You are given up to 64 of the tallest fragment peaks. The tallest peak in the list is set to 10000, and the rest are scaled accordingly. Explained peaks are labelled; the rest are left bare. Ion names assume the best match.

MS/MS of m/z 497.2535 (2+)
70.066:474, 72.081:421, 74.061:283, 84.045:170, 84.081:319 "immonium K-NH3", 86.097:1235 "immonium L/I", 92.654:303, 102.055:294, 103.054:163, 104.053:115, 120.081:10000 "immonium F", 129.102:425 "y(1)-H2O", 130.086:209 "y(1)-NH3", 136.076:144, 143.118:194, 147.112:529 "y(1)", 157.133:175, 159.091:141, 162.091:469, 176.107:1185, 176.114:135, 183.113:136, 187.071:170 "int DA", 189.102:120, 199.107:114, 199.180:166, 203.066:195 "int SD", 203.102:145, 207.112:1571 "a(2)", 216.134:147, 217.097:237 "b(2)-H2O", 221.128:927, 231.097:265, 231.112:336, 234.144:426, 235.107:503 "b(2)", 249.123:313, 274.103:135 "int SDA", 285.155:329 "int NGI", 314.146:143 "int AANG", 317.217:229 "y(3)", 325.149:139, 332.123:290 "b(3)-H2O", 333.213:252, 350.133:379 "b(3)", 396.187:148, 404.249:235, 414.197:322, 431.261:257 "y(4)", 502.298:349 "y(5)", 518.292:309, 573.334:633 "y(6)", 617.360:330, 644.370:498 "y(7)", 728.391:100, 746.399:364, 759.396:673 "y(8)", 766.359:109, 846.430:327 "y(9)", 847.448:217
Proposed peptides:
1) FSDAAANGIK	99%
PTMs: none
Elemental formula: C43H68N12O15
Calculated mass: 992.4927 Da
Precursor error: -0.3 ppm
Bonds covered: 8 of 9
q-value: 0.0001
Observed mass: 992.492 Da
Residues the ladder does not order: G8-I9
Probably mixed in: FTEVNAVSK/2 at m/z 497.76, with 234.144: y(2), 249.123: b(2), 333.213: y(3), 404.249: y(4), 518.292: y(5), 617.360: y(6), 746.399: y(7), 847.448: y(8)

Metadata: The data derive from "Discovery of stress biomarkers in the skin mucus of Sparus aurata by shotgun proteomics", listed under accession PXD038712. The sample was obtained from Sparus aurata. Recorded for this sample: material: skin mucus; treatment: hypoxia. Proteins were digested with trypsin. Spectra from Q Exactive.